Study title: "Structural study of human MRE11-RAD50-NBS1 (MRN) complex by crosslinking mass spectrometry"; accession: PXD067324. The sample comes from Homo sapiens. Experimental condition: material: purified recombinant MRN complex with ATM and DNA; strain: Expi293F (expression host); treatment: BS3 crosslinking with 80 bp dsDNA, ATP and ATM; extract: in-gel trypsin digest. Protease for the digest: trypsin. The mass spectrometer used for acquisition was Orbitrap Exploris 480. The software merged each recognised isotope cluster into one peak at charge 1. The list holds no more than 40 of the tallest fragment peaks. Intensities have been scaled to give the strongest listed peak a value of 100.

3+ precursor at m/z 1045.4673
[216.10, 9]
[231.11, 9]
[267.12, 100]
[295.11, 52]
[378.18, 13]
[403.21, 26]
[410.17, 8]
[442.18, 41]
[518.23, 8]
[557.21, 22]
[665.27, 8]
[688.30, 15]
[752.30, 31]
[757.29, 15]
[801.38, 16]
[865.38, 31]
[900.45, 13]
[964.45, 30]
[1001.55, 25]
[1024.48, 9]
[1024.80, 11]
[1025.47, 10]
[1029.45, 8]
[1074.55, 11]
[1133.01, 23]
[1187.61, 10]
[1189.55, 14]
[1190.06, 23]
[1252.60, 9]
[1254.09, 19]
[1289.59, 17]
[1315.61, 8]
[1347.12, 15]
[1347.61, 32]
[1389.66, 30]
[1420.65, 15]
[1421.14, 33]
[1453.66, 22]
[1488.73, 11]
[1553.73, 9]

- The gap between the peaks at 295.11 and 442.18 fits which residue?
  Gap 147.07: phenylalanine (F), residue mass 147.07.

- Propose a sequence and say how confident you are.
  M[+15.9949]FFDAELSQMQTHVSDTSVVLSM[+15.9949]DNNR
Match confidence: confident, 99%

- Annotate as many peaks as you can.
  internal SQ 216.10
b2-CH4SO 231.11
a2 267.12
b2 295.11
b3-CH4SO 378.18
y3 403.21
internal FFD 410.17
b3 442.18
y4 518.23
b4 557.21
y5 665.27
y6-CH4SO 688.30
y6 752.30
b6 757.29
y7-CH4SO 801.38
y7 865.38
y8-CH4SO 900.45
y8 964.45
y18(2+) 1025.47
y20(2+) 1133.01
y11-CH4SO 1187.61
y21(2+) 1189.55
y21(2+) isotope 1190.06
y22(2+) 1254.09
y23(2+) 1289.59
y24(2+) 1347.12
y24(2+) isotope 1347.61
y13-CH4SO 1389.66
y25(2+) 1420.65
y25(2+) isotope 1421.14
y13 1453.66
y14-CH4SO 1488.73

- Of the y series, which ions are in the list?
  y3, y4, y5, y6, y7, y8, y13, y18, y20, y21, y22, y23, y24 and y25.

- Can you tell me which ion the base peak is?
  The peak at m/z 267.12 comes from a2, that is, the first 2 residues (MF), charge 1+, minus CO.

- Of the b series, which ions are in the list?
  b2, b3, b4 and b6.

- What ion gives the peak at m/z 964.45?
  The peak at m/z 964.45 is the ion y8, which here means the last 8 residues (VLSMDNNR), charge 1+.